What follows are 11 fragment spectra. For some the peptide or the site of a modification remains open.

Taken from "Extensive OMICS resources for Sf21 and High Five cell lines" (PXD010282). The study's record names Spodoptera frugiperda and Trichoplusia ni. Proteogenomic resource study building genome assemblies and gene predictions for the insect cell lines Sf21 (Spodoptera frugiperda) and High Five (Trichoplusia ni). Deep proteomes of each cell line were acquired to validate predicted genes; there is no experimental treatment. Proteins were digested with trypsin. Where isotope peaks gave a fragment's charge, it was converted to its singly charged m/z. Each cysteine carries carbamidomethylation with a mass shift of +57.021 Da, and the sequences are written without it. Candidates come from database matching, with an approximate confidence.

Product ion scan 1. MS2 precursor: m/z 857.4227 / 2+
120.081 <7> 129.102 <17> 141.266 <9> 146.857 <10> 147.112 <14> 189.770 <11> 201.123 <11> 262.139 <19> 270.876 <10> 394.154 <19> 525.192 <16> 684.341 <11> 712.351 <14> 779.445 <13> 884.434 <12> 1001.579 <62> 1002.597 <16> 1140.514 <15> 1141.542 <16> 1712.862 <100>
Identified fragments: -
Assignment: none found
Measured neutral mass: 1712.831 Da

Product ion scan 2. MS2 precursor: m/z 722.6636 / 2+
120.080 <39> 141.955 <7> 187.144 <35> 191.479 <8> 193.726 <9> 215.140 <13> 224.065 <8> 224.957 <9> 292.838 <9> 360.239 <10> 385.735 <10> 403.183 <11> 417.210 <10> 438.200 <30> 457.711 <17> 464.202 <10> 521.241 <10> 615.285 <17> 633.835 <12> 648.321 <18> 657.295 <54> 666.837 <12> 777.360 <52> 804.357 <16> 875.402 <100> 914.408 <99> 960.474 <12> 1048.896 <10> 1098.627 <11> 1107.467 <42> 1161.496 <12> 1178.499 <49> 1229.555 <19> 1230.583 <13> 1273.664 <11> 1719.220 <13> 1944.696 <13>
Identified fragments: -
Assignment: no confident match
Measured neutral mass: 1443.313 Da

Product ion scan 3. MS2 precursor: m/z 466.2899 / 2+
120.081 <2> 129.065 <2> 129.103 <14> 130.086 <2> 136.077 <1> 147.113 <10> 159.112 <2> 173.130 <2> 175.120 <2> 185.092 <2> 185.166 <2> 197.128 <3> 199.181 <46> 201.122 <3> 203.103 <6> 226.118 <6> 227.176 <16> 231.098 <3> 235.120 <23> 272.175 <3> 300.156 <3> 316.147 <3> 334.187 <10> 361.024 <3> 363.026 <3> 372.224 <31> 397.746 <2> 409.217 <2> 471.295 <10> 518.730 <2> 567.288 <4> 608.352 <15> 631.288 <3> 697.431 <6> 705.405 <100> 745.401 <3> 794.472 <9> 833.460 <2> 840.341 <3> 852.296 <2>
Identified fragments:
ion	m/z
y1+	147.113
y3+	372.224
y4+	471.295
y5+	608.352
y6+	705.405
b2+	227.176
y1-H2O+	129.103
y1-NH3+	130.086
a2+	199.181
internal-VP	197.128
internal-PQ	226.118
internal-PH	235.120
internal-PHV	334.187
Assignment: LLPHVPQK
Probability correct: 85%
Alternatives: nothing close
Formula: C44H74N12O10
Theoretical neutral mass: 930.5651 Da
Measured neutral mass: 930.565 Da
Order taken from the database: P6-Q7

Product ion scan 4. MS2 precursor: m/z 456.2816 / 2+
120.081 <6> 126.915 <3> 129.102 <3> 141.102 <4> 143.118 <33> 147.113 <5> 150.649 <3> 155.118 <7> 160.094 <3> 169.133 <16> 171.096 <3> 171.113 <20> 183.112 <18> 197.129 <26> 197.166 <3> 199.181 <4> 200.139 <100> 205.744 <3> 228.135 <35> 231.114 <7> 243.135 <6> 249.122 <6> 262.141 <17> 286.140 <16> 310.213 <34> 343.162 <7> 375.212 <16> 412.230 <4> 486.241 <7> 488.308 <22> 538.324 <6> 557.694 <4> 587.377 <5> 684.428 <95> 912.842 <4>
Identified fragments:
ion	m/z
y1+	147.113
y2+	262.141
y4+	488.308
y5+	587.377
y6+	684.428
b2+	228.135
y1-H2O+	129.102
a2+	200.139
internal-PV-CO	169.133
internal-PV	197.129
internal-LPV	310.213
internal-PVLID	538.324
Assignment: NLPVLIDK
Probability correct: 85%
Alternatives: nothing close
Formula: C42H74N10O12
Theoretical neutral mass: 910.5488 Da
Measured neutral mass: 910.549 Da
Order taken from the database: N1-L2

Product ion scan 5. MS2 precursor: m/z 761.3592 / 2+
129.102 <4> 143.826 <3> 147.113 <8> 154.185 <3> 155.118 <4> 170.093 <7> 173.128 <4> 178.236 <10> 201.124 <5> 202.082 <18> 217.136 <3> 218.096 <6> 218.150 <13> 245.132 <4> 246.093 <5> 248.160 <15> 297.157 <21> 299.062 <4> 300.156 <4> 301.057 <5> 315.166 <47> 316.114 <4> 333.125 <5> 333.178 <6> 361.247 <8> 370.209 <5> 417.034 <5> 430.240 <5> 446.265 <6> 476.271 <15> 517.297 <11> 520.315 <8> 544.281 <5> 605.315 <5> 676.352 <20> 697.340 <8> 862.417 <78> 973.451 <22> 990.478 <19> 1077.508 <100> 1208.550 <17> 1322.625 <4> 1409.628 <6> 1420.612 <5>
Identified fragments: -
Assignment: no peptide assigned
Measured neutral mass: 1520.704 Da

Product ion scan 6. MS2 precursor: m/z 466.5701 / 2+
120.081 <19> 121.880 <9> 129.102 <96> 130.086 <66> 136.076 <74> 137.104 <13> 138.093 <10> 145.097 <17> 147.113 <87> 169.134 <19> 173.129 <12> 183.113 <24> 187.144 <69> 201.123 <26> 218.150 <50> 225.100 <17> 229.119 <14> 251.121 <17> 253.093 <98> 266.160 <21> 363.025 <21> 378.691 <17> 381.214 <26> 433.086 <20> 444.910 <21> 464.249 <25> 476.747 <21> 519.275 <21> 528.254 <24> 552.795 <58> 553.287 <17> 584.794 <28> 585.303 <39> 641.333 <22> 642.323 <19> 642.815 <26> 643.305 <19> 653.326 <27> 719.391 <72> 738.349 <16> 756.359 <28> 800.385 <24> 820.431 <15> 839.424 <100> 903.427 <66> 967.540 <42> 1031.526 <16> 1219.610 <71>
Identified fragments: -
Assignment: unassigned
Measured neutral mass: 931.126 Da

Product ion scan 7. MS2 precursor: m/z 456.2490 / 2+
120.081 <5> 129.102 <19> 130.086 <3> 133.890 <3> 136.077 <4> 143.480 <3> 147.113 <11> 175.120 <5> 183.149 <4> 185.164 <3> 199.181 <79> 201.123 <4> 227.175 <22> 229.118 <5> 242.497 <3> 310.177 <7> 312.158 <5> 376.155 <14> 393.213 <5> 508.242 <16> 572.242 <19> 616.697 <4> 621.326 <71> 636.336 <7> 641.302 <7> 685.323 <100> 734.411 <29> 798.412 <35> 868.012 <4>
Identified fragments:
ion	m/z
y1+	147.113
y2+	310.177
y4+	572.242
y5+	685.323
y6+	798.412
b2+	227.175
y1-H2O+	129.102
y1-NH3+	130.086
y3-CH4SO+	393.213
y4-CH4SO+	508.242
y5-CH4SO+	621.326
y6-CH4SO+	734.411
a2+	199.181
internal-LD-CO	201.123
internal-LD	229.118
internal-LDM[Oxidation]	376.155
immonium Y	136.077
Assignment: LLLDM[Oxidation]YK
Probability correct: 90%
Alternatives: nothing close
Formula: C42H70N8O12S
Theoretical neutral mass: 910.4834 Da
Measured neutral mass: 910.483 Da
Order taken from the database: D4-M5

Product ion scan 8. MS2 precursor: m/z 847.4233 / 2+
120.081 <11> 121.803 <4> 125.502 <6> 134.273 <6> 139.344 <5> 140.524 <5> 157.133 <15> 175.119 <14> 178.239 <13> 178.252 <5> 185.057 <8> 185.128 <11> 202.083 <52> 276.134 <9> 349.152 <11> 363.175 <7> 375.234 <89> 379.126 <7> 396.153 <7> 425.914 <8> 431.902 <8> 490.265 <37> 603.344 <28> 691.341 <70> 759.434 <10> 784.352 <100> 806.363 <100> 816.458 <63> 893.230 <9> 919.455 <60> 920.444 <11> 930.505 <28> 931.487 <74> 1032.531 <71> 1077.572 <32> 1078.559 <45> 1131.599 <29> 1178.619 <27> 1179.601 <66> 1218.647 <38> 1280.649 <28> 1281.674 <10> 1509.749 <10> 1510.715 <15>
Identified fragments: -
Assignment: unidentified
Measured neutral mass: 1692.832 Da

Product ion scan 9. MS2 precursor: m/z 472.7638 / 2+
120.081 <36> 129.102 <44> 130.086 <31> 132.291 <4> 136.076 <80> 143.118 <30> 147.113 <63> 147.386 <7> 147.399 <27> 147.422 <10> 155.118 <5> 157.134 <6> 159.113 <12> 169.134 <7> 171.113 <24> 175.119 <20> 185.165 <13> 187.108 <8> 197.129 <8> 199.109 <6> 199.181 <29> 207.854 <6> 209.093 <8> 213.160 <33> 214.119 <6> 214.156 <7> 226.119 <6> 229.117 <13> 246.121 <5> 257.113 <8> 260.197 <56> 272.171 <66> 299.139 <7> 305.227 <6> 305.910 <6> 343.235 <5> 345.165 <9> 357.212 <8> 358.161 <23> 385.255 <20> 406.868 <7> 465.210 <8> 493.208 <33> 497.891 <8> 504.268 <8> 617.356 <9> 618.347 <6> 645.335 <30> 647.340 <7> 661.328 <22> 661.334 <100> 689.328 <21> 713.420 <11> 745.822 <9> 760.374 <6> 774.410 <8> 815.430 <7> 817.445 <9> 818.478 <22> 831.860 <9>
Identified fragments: -
Assignment: no reliable match
Measured neutral mass: 943.513 Da

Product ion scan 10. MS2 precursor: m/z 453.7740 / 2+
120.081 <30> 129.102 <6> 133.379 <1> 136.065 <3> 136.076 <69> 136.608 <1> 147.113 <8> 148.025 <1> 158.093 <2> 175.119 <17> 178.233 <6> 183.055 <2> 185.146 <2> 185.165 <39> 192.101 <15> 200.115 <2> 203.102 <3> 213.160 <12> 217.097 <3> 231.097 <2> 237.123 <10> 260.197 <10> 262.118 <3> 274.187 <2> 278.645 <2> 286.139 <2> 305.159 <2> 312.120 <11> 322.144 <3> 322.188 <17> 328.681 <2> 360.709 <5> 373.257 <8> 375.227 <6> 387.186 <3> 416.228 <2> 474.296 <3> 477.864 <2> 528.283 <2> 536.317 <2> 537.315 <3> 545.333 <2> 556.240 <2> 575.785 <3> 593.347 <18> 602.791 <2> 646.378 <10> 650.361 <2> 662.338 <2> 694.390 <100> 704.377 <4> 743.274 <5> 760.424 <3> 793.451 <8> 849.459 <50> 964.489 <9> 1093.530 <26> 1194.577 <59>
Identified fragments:
ion	m/z
y1+	175.119
y2+	274.187
y3+	373.257
y4+	536.317
y5+	593.347
y6+	694.390
y7+	793.451
b2+	213.160
y1-NH3+	158.093
a2+	185.165
immonium Y	136.076
Assignment: LVTGYVVR
Probability correct: 98%
Alternatives: nothing close
Formula: C42H71N11O11
Theoretical neutral mass: 905.5335 Da
Measured neutral mass: 905.533 Da
Order taken from the database: none

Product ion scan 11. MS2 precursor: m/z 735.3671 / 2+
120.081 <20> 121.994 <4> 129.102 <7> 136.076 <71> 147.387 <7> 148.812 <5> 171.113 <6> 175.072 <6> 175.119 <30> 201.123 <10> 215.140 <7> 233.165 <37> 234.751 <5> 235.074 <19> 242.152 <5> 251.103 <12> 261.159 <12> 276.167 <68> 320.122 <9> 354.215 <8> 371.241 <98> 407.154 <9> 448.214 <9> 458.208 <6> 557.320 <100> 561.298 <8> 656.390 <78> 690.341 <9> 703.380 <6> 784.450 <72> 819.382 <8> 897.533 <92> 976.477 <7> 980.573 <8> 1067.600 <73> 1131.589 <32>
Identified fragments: -
Assignment: unassigned
Measured neutral mass: 1468.720 Da